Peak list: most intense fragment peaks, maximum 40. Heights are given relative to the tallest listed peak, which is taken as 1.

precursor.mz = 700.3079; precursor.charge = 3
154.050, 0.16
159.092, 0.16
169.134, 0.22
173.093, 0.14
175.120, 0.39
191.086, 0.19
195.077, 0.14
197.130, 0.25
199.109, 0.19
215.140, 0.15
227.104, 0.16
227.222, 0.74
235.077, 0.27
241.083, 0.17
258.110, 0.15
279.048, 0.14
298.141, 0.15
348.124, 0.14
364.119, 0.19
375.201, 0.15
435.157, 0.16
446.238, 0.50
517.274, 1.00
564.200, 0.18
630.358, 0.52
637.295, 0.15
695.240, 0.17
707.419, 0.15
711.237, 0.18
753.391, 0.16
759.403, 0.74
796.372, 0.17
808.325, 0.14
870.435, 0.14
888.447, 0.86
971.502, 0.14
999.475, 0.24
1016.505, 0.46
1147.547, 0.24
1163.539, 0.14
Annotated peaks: 175.120 = y(1) | 375.201 = y(3) | 446.238 = y(4) | 517.274 = y(5) | 630.358 = y(6) | 759.403 = y(7) | 888.447 = y(8) | 1016.505 = y(9) | 1163.539 = y(10) | 235.077 = b(2) | 364.119 = b(3) | 435.157 = b(4) | 564.200 = b(5) | 695.240 = b(6) | 808.325 = b(7) | 870.435 = y(8)-H2O | 999.475 = y(9)-NH3 | 637.295 = y(11)-H2O²⁺ | 258.110 = int(QE) | 348.124 = int(M(ox)EA)
Interpretation: SM(ox)EAEMIQM(ox)QEELAAAER
Chance of being right: 0.80
Close rivals: SM(ox)EAEM(ox)IQMQEELAAAER (0.15)
Protein: Myosin-9 isoform X1 (myh9b, A0AC58J082); Taxon: Danio rerio

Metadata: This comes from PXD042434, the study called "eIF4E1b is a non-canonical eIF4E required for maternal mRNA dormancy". Organism: Danio rerio. The peptides result from digestion with trypsin. Dissociation method: HCD.